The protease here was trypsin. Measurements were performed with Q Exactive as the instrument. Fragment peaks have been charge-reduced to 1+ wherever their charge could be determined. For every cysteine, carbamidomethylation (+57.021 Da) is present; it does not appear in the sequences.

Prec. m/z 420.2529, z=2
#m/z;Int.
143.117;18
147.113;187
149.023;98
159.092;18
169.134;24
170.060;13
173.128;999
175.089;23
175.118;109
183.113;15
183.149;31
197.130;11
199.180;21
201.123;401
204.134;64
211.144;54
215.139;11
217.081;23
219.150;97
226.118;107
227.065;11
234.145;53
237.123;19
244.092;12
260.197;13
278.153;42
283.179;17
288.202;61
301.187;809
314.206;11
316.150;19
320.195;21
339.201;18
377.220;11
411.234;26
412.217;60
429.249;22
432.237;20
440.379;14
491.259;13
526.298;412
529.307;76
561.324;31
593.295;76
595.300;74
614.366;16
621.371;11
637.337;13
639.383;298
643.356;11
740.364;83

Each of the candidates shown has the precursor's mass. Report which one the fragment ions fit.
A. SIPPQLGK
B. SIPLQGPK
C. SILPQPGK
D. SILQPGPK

SILPQPGK, candidate C. b and y ions matched in the spectrum: 5 for A, 6 for B, 9 for C and 7 for D.

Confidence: firm
Matched peaks: 147.113 = y1; 173.128 = a2; 183.113 = b2-H2O; 183.149 = internal LP-CO; 201.123 = b2; 204.134 = y2; 211.144 = internal LP; 226.118 = internal PQ; 283.179 = y3-H2O; 301.187 = y3; 314.206 = b3; 320.195 = y6++; 339.201 = internal LPQ; 411.234 = y4-H2O; 412.217 = y4-NH3; 429.249 = y4; 526.298 = y5; 639.383 = y6